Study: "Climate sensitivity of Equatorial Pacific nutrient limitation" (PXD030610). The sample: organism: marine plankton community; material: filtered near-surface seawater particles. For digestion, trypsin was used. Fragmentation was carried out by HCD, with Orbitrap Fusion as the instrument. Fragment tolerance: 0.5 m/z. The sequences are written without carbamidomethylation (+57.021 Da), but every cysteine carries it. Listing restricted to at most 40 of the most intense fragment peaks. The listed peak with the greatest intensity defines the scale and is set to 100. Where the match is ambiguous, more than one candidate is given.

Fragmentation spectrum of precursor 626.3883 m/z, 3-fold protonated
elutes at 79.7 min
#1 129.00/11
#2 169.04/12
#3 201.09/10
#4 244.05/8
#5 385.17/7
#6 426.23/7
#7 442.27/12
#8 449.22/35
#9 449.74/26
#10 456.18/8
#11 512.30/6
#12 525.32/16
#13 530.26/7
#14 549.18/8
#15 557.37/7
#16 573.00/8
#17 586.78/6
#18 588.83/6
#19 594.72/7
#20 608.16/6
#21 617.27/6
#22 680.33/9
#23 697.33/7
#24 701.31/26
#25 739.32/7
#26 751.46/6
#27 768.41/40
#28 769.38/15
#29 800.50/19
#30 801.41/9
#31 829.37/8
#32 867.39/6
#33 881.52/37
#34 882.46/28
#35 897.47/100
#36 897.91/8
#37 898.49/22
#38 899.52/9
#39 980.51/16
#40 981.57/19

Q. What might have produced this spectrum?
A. KIALVQDLVPVLEQIAK, high, 99%

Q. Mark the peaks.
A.
701.31	y6
800.50	y7
897.47	y8
449.22	y8^2+
426.23	b4
525.32	b5
768.41	b7
881.52	b8
980.51	b9
588.83	b11^2+
129.00	y1-18
201.09	y2-17
442.27	y4-17
751.46	b7-17
530.26	b10-18^2+
769.38	b7 isotope
801.41	y7 isotope

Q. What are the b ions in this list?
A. b4, b5, b7, b8, b9 and b11.